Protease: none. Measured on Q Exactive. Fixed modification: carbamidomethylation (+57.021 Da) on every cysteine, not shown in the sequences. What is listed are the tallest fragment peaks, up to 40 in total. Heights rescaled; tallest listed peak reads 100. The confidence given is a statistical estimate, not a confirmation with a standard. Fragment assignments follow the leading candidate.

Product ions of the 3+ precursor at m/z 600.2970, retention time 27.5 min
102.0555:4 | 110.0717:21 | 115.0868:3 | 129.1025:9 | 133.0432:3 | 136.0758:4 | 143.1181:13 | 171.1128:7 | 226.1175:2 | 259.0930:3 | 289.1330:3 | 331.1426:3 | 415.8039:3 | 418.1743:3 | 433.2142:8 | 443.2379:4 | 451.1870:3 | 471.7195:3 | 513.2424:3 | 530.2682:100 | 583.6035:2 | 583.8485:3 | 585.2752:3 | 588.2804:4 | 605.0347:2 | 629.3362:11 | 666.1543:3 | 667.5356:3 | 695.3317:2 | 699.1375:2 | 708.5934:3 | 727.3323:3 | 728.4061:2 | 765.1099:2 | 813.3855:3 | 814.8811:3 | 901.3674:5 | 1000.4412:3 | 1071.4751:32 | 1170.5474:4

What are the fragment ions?
y5 at 433.21; y6 at 530.27; y7 at 629.34; y8 at 728.41; y15 2+ at 814.88; b2 at 171.11; b3 at 331.14; b5 at 588.28; b7 at 813.39; b8 2+ at 471.72; b9 at 1071.48; b10 at 1170.55; y6-NH3 at 513.24; a2 at 143.12; int. PQ at 226.12; int. EE at 259.09; int. CK at 289.13; int. CKE at 418.17; E immonium at 102.06; C(cam) immonium at 133.04

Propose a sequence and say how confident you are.
AVCKEPQEEVVPGGGRS - very strong, 99%

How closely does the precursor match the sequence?
With a calculated m/z of 600.2966, the error comes to +0.7 ppm.